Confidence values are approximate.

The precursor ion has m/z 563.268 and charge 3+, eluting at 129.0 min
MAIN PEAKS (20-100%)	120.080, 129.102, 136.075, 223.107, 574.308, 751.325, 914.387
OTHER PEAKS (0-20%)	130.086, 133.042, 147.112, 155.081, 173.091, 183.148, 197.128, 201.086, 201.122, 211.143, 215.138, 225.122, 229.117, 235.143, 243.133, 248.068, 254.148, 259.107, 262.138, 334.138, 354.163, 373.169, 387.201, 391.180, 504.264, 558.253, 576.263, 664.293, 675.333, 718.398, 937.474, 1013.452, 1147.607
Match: ELEFGVVYSC[+57.0215]LEDK
Confidence: confident, 99%
Other contenders: nothing close
Mods: carbamidomethylation on C10
Explained intensity: 70%
Taxon: Sparus aurata
Residues the ladder does not order: E1-L2, E3-G5
Fragment assignments: 136.08: Imm-Y, 751.33: y6, 120.08: Imm-F, 914.39: y7, 129.10: y1-H2O, 147.11: y1, 215.14: a2, 504.26: y4, 262.14: y2, 664.29: y5, 243.13: b2, 558.25: b5-H2O, 130.09: y1-NH3, 248.07: int(SC[+57.0215]), 373.17: y3-H2O, 391.18: y3, 354.16: b3-H2O, 334.14: int(EFG), 225.12: b2-H2O, 1013.45: y8, 675.33: b6, 576.26: b5, 133.04: Imm-C(cam)

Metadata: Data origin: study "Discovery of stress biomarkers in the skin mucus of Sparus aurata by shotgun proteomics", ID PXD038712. Species of origin: Sparus aurata. Sample details: material: skin mucus; treatment: repeated net-handling. Digestion: trypsin. Tandem mass spectra were obtained on Q Exactive.